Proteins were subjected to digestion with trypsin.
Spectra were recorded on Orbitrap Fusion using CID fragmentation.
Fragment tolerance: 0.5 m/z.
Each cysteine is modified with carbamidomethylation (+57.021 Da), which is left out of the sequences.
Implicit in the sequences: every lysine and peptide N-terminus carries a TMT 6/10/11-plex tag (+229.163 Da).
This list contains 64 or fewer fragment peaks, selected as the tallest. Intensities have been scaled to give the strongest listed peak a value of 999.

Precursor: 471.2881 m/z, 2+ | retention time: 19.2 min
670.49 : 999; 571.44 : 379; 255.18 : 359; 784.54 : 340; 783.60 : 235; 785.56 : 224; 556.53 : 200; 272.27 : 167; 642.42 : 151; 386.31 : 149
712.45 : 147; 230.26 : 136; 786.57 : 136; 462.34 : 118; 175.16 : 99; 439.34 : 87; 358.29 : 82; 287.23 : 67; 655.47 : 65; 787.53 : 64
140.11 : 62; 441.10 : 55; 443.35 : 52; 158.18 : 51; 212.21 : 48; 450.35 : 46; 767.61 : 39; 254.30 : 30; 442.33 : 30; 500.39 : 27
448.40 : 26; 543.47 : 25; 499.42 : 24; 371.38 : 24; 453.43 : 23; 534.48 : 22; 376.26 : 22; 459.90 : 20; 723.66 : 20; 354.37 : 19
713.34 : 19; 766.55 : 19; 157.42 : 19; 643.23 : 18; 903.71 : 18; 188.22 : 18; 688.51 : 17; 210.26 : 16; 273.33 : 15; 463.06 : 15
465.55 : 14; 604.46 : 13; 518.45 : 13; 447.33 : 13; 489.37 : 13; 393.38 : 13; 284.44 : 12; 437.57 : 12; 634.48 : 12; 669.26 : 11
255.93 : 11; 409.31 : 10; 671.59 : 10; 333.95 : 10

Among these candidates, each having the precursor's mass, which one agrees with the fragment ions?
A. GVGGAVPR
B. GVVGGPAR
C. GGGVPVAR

The answer is A.

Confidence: 99%
Assignments: {"y1-NH3": 158.18, "y1": 175.16, "y2-H2O": 254.30, "y2-NH3": 255.18, "y2": 272.27, "b1": 287.23, "a2": 358.29, "y3": 371.38, "b2": 386.31, "b3": 443.35, "parent-H2O++": 462.34, "y5": 499.42, "b4": 500.39, "a5": 543.47, "y6": 556.53, "b5": 571.44, "a6": 642.42, "y7": 655.47, "b6": 670.49, "b6 isotope": 671.59, "b7": 767.61}